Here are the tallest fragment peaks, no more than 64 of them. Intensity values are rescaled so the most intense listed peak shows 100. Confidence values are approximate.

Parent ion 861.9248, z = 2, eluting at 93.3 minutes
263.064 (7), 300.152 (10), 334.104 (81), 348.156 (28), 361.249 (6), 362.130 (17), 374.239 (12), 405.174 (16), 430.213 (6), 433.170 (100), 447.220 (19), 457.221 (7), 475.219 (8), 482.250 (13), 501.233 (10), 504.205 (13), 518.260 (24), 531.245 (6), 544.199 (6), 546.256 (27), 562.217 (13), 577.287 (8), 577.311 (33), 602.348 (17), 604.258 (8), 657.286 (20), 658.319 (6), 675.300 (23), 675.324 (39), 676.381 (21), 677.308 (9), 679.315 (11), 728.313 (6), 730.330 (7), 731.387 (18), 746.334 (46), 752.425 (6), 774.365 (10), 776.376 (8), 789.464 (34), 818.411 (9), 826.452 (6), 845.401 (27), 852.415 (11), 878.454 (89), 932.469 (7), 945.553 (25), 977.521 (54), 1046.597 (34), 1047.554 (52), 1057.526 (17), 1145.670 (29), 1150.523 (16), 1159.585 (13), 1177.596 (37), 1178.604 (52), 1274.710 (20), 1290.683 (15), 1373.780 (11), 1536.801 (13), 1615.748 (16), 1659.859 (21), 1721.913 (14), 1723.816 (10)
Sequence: ADM(ox)VIEAVFEDLNLK
Probability: 0.99
Lower-ranked matches: none
Modified residues: oxidation on M3 | Elemental formula: C76H123N17O26S | Monoisotopic mass: 1721.8546 Da | Intensity explained: 54%
Fragment ions:
* 374.24 = y3
* 602.35 = y5
* 731.39 = y6
* 878.45 = y7
* 977.52 = y8
* 1177.60 = y10
* 1290.68 = y11
* 1536.80 = y13
* 334.10 = b3
* 433.17 = b4
* 546.26 = b5
* 675.30 = b6
* 746.33 = b7
* 845.40 = b8
* 1159.59 = y10-H2O
* 657.29 = b6-H2O
* 728.31 = b7-H2O
* 405.17 = a4
* 518.26 = a5
* 300.15 = internal EAV
* 447.22 = internal EAVF
* 475.22 = internal DM(ox)VI
* 1178.60 = y10 13C

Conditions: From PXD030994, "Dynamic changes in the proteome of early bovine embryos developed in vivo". Source species: Bos taurus. The study follows proteome changes across preimplantation development of bovine embryos produced in vivo in superovulated, inseminated donor cows. Pools of embryos at successive stages (8-12 cell, morula, compact morula, blastocyst in these runs) were compared by label-free spectral counting, with pairwise comparisons between consecutive stages. Sample conditions: strain: Holstein (donor dams); material: pooled embryos; setting: developed in vivo; time: 8-12 cell stage. The digestion used trypsin. Run on timsTOF Pro.